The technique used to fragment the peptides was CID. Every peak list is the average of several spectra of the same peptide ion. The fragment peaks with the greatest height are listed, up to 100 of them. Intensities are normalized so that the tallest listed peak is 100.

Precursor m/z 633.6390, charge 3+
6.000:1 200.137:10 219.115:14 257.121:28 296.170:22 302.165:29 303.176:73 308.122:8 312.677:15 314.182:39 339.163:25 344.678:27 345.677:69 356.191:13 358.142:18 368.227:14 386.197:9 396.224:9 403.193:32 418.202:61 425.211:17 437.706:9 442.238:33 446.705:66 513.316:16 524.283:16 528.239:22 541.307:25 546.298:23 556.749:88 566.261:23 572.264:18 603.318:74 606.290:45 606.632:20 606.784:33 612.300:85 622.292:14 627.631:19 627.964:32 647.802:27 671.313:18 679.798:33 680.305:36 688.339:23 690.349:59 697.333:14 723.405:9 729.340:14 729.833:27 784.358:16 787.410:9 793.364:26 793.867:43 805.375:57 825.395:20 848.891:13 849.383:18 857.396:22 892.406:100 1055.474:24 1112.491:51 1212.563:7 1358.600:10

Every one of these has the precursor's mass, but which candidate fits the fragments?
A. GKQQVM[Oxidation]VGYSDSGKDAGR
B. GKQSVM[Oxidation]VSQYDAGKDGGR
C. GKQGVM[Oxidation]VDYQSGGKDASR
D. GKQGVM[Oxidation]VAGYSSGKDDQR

It is A, GKQQVM[Oxidation]VGYSDSGKDAGR. Tally of matched b and y ions: 27 for A, 3 for B, 5 for C and 14 for D.

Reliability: high, 99%
Peaks accounted for: 257.121 (int QQ); 296.170 (b3-18); 302.165 (y6^2); 303.176 (y3); 308.122 (int GYS); 314.182 (b3); 344.678 (b6^2); 345.677 (y7^2); 356.191 (int QQV); 403.193 (y8^2); 418.202 (y4); 425.211 (b4-17); 437.706 (y9-18^2); 442.238 (b4); 446.705 (y9^2); 513.316 (a5); 524.283 (b5-17); 528.239 (y10^2); 541.307 (b5); 546.298 (y5); 556.749 (y11^2); 603.318 (y6); 606.290 (y12^2); 606.784 (y12^2+i); 612.300 (precursor-64^3); 627.631 (precursor-18^3); 627.964 (precursor-17^3); 647.802 (y13-64^2); 671.313 (b6-17); 679.798 (y13^2); 680.305 (y13^2+i); 688.339 (b6); 690.349 (y7); 697.333 (y14-64^2); 723.405 (b7-64); 729.340 (y14^2); 784.358 (y15-18^2); 787.410 (b7); 793.364 (y15^2); 793.867 (y15^2+i); 805.375 (y8); 825.395 (y16-64^2); 848.891 (y16-17^2); 849.383 (y16-17^2+i); 857.396 (y16^2); 892.406 (y9); 1055.474 (y10); 1112.491 (y11); 1358.600 (y13)